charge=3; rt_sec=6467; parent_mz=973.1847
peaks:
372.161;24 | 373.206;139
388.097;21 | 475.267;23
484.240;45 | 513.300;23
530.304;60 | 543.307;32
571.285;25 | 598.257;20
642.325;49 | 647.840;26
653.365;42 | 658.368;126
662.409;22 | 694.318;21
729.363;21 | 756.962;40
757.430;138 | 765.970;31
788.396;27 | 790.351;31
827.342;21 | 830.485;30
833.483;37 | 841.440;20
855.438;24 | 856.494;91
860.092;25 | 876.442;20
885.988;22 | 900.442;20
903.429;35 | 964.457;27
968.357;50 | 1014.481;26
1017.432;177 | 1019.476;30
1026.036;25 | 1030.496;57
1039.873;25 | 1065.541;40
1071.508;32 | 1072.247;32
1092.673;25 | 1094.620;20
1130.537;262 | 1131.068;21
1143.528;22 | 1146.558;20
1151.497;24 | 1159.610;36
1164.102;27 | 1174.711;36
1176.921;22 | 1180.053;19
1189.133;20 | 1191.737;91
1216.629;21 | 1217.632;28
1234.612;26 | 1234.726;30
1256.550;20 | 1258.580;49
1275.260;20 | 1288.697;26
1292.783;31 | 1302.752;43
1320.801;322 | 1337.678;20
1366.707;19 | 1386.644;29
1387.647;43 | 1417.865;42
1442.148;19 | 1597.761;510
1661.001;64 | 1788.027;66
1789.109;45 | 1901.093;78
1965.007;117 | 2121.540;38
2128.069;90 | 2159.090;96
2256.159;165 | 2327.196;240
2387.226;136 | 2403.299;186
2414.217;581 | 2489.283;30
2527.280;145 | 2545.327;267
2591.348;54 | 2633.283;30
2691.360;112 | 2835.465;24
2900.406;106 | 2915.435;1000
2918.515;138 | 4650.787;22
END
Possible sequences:
1. LLTTTPRPVIVEPLEQLDDEDGLPEK	0.99
Molecular formula: C129H213N31O45 | Calculated monoisotopic mass: 2916.5332 Da | Mass error: -0.3 ppm | Intensity explained: 42% | Cleavages seen: 13 of 25 | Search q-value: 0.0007 | Taxon: Homo sapiens | Measured neutral mass: 2916.532 Da | Cleavage: one end was not made by the enzyme
Peak identities: y(3) at 373.206, y(5) at 543.307, y(9) at 1017.432, y(10) at 1130.537, y(11) at 1258.580, y(12) at 1387.647, y(12)++ at 694.318, y(14) at 1597.761, y(22) at 2489.283, y(24) at 2691.360, b(10) at 1092.673, b(11) at 1191.737, b(12) at 1320.801, b(13) at 1417.865, b(14)++ at 765.970, b(15)++ at 830.485, b(16) at 1788.027, b(17) at 1901.093, b(22)++ at 1216.629, b(23) at 2545.327, y(24)-NH3++ at 1337.678, b(11)-NH3 at 1174.711, b(12)-H2O at 1302.752, b(14)-H2O++ at 756.962, b(16)-NH3++ at 885.988, b(22)-H2O at 2414.217, b(23)-H2O at 2527.280

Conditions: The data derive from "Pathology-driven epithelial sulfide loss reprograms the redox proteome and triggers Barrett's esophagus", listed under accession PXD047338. Organism: Homo sapiens. Sample details: material: esophageal biopsy. Protein cleavage by trypsin. Acquisition was done on timsTOF Pro 2.